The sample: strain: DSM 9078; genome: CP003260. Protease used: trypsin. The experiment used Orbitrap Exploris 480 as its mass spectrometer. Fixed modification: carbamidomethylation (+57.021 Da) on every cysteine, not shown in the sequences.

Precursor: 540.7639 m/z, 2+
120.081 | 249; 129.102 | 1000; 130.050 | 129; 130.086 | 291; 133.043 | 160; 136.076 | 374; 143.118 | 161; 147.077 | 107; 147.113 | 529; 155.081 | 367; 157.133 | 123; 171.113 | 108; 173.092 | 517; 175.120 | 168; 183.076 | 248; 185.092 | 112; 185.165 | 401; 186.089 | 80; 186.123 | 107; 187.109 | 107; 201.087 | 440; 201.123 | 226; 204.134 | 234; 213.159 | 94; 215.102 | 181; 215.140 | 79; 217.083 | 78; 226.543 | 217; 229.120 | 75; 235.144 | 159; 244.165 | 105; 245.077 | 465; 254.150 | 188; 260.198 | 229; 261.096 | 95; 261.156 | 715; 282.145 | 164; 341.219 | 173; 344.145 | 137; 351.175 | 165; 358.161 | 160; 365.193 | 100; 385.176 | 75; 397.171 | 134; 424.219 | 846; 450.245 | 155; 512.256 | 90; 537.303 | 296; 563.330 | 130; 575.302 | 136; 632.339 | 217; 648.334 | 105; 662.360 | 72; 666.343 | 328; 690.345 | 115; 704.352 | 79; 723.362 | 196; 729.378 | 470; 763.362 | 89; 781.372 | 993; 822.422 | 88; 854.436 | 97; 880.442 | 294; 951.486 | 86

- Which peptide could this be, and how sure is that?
  1) EAVDEIYGGK, probability 99%

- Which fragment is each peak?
  129.10  y1-18
130.09  y1-17
136.08  imm(Y)
143.12  int(AV-28)
147.11  y1
171.11  int(AV)
173.09  a2
183.08  b2-18
186.12  y2-18
187.11  y2-17
201.09  b2
204.13  y2
215.10  int(VD)
217.08  int(DE-28)
245.08  int(DE)
261.16  y3
282.15  b3-18
344.15  int(VDE)
358.16  int(DEI)
397.17  b4-18
424.22  y4
537.30  y5
648.33  y6-18
666.34  y6
763.36  y7-18
781.37  y7
880.44  y8
951.49  y9
Likely co-fragmented peptide: NVHVLCVAPGPTETK/3 at m/z 541.29, with b3 351.18, b4 450.25, b5 563.33, y5 575.30, b6 723.36, y7 729.38